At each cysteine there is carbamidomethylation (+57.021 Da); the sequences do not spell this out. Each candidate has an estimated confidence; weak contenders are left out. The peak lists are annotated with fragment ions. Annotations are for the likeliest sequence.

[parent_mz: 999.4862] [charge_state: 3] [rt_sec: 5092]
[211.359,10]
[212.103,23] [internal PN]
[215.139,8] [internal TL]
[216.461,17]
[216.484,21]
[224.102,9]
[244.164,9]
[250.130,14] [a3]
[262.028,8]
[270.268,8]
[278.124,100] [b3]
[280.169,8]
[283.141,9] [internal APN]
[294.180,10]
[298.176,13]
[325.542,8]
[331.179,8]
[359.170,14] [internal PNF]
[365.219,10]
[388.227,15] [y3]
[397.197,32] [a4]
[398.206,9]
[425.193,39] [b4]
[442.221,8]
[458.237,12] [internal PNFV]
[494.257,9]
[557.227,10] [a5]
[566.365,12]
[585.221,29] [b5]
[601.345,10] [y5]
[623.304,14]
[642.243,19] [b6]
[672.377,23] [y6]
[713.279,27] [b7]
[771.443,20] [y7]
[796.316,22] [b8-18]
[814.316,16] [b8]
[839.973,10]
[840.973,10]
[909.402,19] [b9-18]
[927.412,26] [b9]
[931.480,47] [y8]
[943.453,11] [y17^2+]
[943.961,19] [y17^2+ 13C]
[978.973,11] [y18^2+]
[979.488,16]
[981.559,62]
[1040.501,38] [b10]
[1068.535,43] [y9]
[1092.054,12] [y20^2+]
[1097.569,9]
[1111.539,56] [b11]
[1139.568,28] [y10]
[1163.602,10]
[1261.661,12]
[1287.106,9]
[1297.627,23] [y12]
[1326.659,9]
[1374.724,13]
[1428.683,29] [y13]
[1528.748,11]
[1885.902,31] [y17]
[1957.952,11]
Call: (+26)-GGHFCGATLIAPNFVMSAAHCVANVNVR
Est. probability: 0.90
Theoretical neutral mass: 2995.4368 Da
Cleavages seen: 18 of 27
Organism: Homo sapiens
Observed mass: 2995.437 Da
Stretches of unproven order: G1-H3, P12-V15, S17-A18, N24-V25, N26-R28

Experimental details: The sample was sourced from Homo sapiens. Proteins were digested with trypsin. MS/MS acquired on Q Exactive HF.